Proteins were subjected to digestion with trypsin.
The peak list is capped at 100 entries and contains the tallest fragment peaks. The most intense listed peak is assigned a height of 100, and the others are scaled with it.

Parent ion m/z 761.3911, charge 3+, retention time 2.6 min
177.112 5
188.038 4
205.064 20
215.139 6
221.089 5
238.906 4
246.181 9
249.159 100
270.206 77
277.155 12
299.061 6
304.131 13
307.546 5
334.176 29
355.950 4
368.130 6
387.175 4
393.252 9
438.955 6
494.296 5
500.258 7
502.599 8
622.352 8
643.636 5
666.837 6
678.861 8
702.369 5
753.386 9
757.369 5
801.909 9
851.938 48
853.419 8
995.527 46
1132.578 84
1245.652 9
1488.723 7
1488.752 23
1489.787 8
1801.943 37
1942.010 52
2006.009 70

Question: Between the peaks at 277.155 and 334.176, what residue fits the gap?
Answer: The two peaks differ by 57.021; this matches glycine (G), residue mass 57.021.

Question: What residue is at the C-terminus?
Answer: K = lysine.

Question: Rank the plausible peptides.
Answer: LYGM[+15.9949]VTLDQIHEIMQTFVK (confidence 99%)

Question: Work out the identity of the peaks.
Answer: 205.064 int. GM[+15.9949]; 215.139 int. TL; 246.181 y2; 249.159 a2; 277.155 b2; 304.131 int. GM[+15.9949]V; 334.176 b3; 393.252 y3; 494.296 y4; 622.352 y5; 678.861 y11-NH3(2+); 753.386 y6; 851.938 y14(2+); 995.527 y8; 1132.578 y9; 1245.652 y10; 1488.752 y12; 1801.943 y15; 1942.010 y17-CH4SO; 2006.009 y17

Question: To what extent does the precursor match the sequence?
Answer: The calculated m/z is 761.3902, so the error is +1.2 ppm.

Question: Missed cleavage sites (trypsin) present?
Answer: No, none.